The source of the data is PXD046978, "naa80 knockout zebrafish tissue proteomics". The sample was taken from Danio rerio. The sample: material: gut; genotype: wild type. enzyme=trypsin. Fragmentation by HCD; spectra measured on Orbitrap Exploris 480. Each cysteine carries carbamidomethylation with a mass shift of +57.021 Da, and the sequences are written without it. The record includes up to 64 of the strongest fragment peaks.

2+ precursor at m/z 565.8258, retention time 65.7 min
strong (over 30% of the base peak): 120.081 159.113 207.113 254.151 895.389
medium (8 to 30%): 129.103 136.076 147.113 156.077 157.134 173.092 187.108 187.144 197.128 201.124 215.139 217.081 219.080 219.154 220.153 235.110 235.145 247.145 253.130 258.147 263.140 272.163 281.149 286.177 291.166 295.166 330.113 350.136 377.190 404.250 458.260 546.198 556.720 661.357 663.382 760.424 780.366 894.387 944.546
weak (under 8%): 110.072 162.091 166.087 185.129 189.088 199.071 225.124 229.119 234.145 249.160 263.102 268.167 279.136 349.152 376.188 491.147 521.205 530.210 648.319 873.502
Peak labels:
y(1): 147.113
y(2): 234.145
y(6): 661.357
y(7): 760.424
y(8): 873.502
y(9): 944.546
b(2): 187.108
b(3): 258.147
y(1)-H2O: 129.103
a(2): 159.113
Call: SVALVENALSK [0.99]
Modified residues: none; Chemical formula: C49H87N13O17; Precursor mass error: +2.4 ppm; Matched intensity: 18%; Bond coverage: 6 of 10; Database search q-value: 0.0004; Protein match: Staphylococcal nuclease domain-containing protein 1 (snd1, Q7ZT42); Position in protein: 622-632; Taxon: Danio rerio; Observed mass: 1129.637 Da; Termini: one end was not made by the enzyme; Stretches of unproven order: S1-V2, E6-L9